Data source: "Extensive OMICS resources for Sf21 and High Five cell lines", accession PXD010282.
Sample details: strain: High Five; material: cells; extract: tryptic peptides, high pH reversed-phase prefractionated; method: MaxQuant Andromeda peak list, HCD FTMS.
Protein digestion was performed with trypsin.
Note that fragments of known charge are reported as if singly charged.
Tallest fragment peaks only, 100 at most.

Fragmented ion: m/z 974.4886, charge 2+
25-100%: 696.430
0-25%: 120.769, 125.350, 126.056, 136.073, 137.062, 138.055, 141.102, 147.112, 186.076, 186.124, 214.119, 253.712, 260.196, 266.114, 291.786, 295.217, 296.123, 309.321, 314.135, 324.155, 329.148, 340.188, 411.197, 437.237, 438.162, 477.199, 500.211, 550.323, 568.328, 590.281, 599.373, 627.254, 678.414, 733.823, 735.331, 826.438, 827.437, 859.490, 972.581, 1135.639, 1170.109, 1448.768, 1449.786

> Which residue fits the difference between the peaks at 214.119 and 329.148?
Measured gap 115.029 versus residue mass 115.027: a match to aspartate (D).

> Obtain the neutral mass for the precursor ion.
Result 1946.963 Da; calc: (m/z − 1.00728) × 2.

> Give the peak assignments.
* 136.073 = imm(Y)
* 147.112 = y1
* 186.124 = a2
* 214.119 = b2
* 260.196 = y2
* 296.123 = int(PSE-H2O)
* 314.135 = int(PSE)
* 324.155 = int(PPE)
* 329.148 = b3
* 340.188 = int(PEI)
* 437.237 = int(PPEI)
* 477.199 = int(PSEY)
* 500.211 = b5
* 550.323 = int(PPEIL)
* 568.328 = y9++
* 590.281 = int(PSEYL)
* 599.373 = y5
* 678.414 = y6-H2O
* 696.430 = y6
* 859.490 = y7
* 972.581 = y8
* 1135.639 = y9
* 1448.768 = y12

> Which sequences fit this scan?
NVDGNPSEYLYPPEILK
Estimated confidence: confident
Other possibilities: nothing close

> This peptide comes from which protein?
Glucosamine 6-phosphate N-acetyltransferase (LOC113498931, A0A7E5W302, Trichoplusia ni), residues 8 to 24.

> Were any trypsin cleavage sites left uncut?
None.

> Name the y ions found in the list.
y1, y2, y5, y6, y7, y8, y9 and y12.

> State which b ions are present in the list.
b2, b3 and b5.